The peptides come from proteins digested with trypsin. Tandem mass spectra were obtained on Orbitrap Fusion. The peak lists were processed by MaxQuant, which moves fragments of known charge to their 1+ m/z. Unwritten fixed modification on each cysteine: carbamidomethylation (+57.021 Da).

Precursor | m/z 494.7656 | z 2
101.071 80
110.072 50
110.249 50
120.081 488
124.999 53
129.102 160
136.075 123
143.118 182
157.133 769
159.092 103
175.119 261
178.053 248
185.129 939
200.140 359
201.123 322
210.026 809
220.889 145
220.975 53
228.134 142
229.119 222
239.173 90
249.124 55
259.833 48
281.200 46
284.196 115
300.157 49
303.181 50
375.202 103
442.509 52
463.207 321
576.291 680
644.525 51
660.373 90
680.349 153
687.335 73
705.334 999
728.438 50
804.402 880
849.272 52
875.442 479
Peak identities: 175.119 -> y1+, 303.181 -> y2+, 463.207 -> y3+, 576.291 -> y4+, 705.334 -> y5+, 804.402 -> y6+, 875.442 -> y7+, 185.129 -> b2+, 284.196 -> b3+, 157.133 -> a2+, 201.123 -> VE-CO internal, 229.119 -> VE internal, 300.157 -> AVE internal, 101.071 -> Imm-Q
Shortlist:
#1 LAVELCQR, 99%
PTMs: only the fixed ones
Mass error: -0.5 ppm
Share of listed intensity explained: 62%